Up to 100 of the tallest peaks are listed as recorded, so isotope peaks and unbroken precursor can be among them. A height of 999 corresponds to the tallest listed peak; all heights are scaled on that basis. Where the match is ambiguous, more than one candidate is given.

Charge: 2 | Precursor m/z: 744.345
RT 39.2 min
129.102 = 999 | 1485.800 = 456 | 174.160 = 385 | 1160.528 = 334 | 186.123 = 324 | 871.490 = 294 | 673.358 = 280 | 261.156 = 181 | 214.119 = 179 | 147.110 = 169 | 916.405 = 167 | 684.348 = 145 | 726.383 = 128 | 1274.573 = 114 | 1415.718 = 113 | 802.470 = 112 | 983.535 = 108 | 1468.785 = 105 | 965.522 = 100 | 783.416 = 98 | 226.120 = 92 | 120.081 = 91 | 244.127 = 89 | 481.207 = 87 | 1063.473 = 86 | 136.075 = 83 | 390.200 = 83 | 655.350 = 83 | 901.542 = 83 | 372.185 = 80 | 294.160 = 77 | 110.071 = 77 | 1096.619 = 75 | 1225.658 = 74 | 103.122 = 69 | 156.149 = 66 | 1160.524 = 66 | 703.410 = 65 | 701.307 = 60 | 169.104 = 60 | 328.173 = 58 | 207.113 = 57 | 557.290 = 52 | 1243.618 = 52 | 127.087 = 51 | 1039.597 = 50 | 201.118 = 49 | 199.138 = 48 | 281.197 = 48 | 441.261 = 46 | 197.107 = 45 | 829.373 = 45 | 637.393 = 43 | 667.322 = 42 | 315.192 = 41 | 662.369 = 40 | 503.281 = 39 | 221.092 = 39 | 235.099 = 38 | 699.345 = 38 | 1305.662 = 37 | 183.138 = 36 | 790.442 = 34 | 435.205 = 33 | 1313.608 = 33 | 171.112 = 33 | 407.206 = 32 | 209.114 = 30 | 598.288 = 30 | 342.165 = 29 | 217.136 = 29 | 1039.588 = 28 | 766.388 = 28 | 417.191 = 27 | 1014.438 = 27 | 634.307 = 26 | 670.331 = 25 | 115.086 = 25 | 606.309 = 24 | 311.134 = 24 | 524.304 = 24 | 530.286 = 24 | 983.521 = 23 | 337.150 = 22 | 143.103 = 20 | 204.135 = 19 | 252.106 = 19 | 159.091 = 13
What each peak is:
* 120.081 = immonium F
* 129.102 = y1-H2O
* 136.075 = immonium Y
* 147.110 = y1
* 186.123 = a2
* 214.119 = b2
* 311.134 = b3-NH3
* 407.206 = b4-H2O
* 701.307 = y5
* 829.373 = y6
* 916.405 = y7
* 1063.473 = y8
* 1160.524 = y9
* 1274.573 = y10
Putative peptide: NVNPFSQDYEFK
Chance of being right: 0.95
Mods: none; Elemental formula: C68H94N16O22; Theoretical neutral mass: 1486.6729 Da; Cleavages seen: 7 of 11; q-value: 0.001; Peptide ends: one end was not made by the enzyme; Order taken from the database: N1-V2, D8-F11

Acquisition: Protein digestion was performed with trypsin.